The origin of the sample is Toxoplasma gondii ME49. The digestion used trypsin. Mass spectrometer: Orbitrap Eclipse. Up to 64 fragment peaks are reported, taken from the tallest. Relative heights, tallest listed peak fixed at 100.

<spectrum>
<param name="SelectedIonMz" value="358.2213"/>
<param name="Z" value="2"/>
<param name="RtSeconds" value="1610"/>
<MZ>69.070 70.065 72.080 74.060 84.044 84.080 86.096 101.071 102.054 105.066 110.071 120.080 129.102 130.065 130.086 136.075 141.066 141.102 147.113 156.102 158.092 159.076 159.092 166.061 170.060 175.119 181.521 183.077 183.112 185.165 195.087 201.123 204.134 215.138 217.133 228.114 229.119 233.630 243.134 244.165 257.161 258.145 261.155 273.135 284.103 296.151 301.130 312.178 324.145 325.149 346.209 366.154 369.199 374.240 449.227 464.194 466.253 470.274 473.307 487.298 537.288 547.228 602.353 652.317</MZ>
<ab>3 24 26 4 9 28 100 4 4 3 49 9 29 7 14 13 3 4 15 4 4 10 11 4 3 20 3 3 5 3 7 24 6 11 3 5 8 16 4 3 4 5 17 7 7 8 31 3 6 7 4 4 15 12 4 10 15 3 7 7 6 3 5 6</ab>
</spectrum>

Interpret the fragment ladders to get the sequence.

Converting the precursor at m/z 358.2213 (2+) to neutral mass gives 714.428 Da.

y ladder as read from the C-terminus, with water plus a proton (19.018) as the base:
y1 147.113: +128.095 = K
y2 204.134: +57.021 = G
y3 261.155: +57.021 = G
y4 374.240: +113.085 = L/I
y5 473.307: +99.067 = V
y6 602.353: +129.046 = E
From the last y ion to the intact peptide (MH+): 113.08 = L/I

The matching peptide is LEVLGGK; 714.428 Da is its calculated mass. Note that the steps do not separate L from I.

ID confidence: confident
Ions assigned:
72.080: immonium V
84.044: immonium E-H2O
84.080: immonium K-NH3
86.096: immonium L/I
102.054: immonium E
129.102: y1-H2O
130.086: y1-NH3
147.113: y1
204.134: y2
215.138: a2
243.134: b2
261.155: y3
374.240: y4
473.307: y5
602.353: y6
Probable second peptide in the scan: YHYTVIDAPGHR, charge 4, m/z 357.93; its peaks: y1 175.119, b2 301.130, y2 312.178, y3 369.199, b3 464.194, y4 466.253, y5 537.288, y6 652.317